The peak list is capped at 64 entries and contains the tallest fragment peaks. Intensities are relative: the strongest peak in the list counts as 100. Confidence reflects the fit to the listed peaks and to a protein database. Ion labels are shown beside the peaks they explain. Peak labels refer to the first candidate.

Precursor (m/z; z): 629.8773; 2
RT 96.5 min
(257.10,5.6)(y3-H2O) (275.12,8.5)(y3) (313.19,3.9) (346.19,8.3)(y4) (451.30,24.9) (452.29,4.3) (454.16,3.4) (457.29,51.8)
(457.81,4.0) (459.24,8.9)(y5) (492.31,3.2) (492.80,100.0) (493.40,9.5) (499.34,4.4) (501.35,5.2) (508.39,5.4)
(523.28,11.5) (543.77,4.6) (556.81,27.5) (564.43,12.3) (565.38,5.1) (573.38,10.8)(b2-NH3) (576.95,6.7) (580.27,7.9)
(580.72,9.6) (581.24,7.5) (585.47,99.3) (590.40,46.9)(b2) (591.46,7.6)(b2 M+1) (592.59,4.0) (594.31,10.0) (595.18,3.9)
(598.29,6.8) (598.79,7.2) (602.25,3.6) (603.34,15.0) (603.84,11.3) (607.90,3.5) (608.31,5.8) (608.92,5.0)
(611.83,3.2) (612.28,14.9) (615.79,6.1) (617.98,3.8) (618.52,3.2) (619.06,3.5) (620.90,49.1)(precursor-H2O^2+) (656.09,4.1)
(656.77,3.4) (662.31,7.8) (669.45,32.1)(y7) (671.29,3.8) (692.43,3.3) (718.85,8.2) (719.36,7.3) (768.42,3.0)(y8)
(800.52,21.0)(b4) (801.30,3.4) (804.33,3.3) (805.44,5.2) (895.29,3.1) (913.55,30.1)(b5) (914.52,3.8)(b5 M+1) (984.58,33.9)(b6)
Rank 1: [+304.2071]-WVPLLAQGA (prob. 99%)
Modifications: a TMTpro tag on the N-terminus
Elemental formula: C54[13C]7H96N12[15N]2O14
Monoisotopic mass: 1257.7406 Da
Precursor error: -0.4 ppm
Share of listed intensity explained: 32%
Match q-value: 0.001
Protein match: Isochorismatase of siderophore biosynthesis (KY5_3432, A0A291Q9H5)
Location: 68-76
Taxon: Streptomyces formicae

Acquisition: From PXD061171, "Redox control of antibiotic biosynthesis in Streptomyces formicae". The material is from Streptomyces formicae. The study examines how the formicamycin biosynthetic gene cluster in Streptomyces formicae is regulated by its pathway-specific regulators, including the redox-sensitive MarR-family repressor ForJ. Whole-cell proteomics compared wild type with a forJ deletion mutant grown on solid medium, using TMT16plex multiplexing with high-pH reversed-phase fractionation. Recorded for this sample: material: whole-cell biomass; medium: SFM agar; time: 5 days growth. Digestion enzyme: trypsin. Instrument used: Orbitrap Eclipse. Fragmentation used: CID. Fragments were measured at unit resolution, so match them within 0.5 m/z.